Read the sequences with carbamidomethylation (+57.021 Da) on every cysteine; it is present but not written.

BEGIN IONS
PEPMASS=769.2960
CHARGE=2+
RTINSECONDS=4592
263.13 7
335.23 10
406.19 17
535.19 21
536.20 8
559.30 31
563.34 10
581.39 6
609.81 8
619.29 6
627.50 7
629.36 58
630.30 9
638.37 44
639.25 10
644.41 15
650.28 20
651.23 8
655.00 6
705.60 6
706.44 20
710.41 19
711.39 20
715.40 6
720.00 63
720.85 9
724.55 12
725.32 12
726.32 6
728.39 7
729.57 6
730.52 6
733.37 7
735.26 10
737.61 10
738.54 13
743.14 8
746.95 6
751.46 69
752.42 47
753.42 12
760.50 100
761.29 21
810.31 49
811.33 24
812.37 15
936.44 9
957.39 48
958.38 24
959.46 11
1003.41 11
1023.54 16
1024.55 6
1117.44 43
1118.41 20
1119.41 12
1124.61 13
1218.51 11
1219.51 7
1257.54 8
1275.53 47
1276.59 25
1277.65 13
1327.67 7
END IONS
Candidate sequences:
1. VYGTCFCDQ[+0.9840]ACR - 99%
PTMs: deamidation on Q9 | Chemical formula: C62H92N18O22S3 | Calculated mass: 1536.5796 Da | Precursor mass error: -1.4 ppm | Cleavages seen: 10 of 11 | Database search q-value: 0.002 | Neutral mass: 1536.577 Da | Stretches of unproven order: C11-R12
Fragment annotation:
mz,ion
760.50,parent-H2O^2
720.00,y11^2
629.36,y10-H2O^2
810.31,y6
957.39,y7
1275.53,y10
638.37,y10^2
1117.44,y8
559.30,y8^2
1276.59,y10 isotope
958.38,y7 isotope
811.33,y6 isotope
535.19,y4
1118.41,y8 isotope
650.28,y5
710.41,b6-H2O
406.19,y3
1003.41,b8
1218.51,y9
335.23,y2
563.34,b5-H2O
609.81,y9^2
536.20,y4 isotope
1257.54,y10-H2O
651.23,y5 isotope
728.39,b6
1219.51,y9 isotope
263.13,b2
581.39,b5

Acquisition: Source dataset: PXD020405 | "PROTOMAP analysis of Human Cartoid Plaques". organism=Homo sapiens. Experimental condition: material: carotid atherosclerotic plaque tissue; clinical group: carotid atherosclerosis; method: SDS-PAGE in-gel tryptic digest, label-free LC-MS/MS; fraction: gel band 15. Cleavage enzyme: trypsin. Frag. method: CID. Fragment tolerance: 0.5 m/z.